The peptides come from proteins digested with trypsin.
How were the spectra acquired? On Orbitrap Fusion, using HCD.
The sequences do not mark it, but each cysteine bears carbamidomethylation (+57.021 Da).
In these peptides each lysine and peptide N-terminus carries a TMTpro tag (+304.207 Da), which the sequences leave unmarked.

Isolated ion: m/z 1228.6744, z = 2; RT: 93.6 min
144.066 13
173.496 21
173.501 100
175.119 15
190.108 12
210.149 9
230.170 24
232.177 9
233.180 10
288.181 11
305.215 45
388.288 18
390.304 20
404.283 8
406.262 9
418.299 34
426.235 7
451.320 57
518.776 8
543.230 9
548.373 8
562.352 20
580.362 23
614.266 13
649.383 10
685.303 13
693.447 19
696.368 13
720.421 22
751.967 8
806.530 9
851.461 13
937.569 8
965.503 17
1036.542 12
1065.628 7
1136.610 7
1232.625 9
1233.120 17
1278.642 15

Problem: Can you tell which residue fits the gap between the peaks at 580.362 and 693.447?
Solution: Difference 113.085, in line with leucine or isoleucine (L/I) (residue mass 113.084).

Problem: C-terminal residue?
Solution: It is lysine (K).

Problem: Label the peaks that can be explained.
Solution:
305.215	tag ion
390.304	a1
418.299	b1
451.320	y1
562.352	b3
580.362	y2
649.383	b4
693.447	y3
720.421	b5
806.530	y4
851.461	b6
937.569	y5
965.503	b7
1036.542	b8
1065.628	y6
1278.642	b10

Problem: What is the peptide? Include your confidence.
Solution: {"LGSSAMNAQNIQMLLEK": 0.99}

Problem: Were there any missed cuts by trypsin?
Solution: Zero.